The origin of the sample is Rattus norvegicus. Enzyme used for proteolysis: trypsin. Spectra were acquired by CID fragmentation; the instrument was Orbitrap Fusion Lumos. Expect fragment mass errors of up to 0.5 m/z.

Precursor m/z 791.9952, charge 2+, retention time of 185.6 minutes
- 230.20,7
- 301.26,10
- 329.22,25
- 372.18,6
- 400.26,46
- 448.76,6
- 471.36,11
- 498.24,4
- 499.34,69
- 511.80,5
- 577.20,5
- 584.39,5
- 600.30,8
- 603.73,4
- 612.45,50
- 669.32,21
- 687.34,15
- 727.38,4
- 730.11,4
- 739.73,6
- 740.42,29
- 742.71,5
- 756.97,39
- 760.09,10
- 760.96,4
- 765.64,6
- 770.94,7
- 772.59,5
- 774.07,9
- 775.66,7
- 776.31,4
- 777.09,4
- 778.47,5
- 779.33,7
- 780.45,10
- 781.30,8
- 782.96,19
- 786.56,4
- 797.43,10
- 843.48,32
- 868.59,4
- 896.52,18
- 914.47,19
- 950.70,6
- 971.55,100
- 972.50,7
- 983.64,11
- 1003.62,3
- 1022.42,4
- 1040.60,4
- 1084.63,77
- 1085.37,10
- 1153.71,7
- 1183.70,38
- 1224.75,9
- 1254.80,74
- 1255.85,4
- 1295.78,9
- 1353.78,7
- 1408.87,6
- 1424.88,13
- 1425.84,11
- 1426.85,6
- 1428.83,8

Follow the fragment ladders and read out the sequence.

The precursor appears at m/z 791.9952 with charge 2+; its neutral mass is 1581.976 Da.

Reading the y ions from the C-terminus, with water plus a proton (19.018) as the start:
y ion 600.30: +581.28 = a stretch of undetermined residues
y ion 687.34: +87.04 = S
y ion 786.56: +99.22 = V
y ion 843.48: +56.92 = G
y ion 914.47: +70.99 = A
y ion 971.55: +57.08 = G
y ion 1084.63: +113.08 = L/I
y ion 1183.70: +99.07 = V
y ion 1254.80: +71.10 = A
From: last y ion; to: whole peptide (MH+); difference: 328.18 = V with the terminal +229.16

Beginning at a proton (1.007), read the b ions from the N-terminus:
b1 329.22: +328.21 = V with the terminal +229.16
b2 400.26: +71.04 = A
b3 499.34: +99.08 = V
b4 612.45: +113.11 = L/I
b ion 740.42: +127.97 = a gap (could be Q, or A + G, in either order)
b ion 797.43: +57.01 = G
b ion 896.52: +99.09 = V
b ion 983.64: +87.12 = S
b ion 1040.60: +56.96 = G
b ion 1153.71: +113.11 = L/I
b ion 1224.75: +71.04 = A
b ion 1295.78: +71.03 = A
b ion 1408.87: +113.09 = L/I
Whole peptide (MH+, less water) minus the last b ion: 156.10 = R

Peptide matched to the spectrum: (tmt)-VAVIGAGVSGLAAIR, computed mass 1581.977 Da. Caveat: nothing in these steps tells L from I.

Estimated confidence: 99%
Labelled peaks: a1 = 301.26, b1 = 329.22, a2 = 372.18, b2 = 400.26, a3 = 471.36, b3 = 499.34, a4 = 584.39, y6 = 600.30, b4 = 612.45, b5 or y7-H2O = 669.32, y7 = 687.34, b6 = 740.42, b7-NH3 = 780.45, precursor-H2O^2 = 782.96, y8 = 786.56, b7 = 797.43, y9 = 843.48, a8 = 868.59, b8 = 896.52, y10 = 914.47, y11 = 971.55, y11 M+1 = 972.50, b9 = 983.64, b10 = 1040.60, y12 = 1084.63, b11 = 1153.71, y13 = 1183.70, b12 = 1224.75, y14 = 1254.80, y14 M+1 = 1255.85, b13 = 1295.78, b14 = 1408.87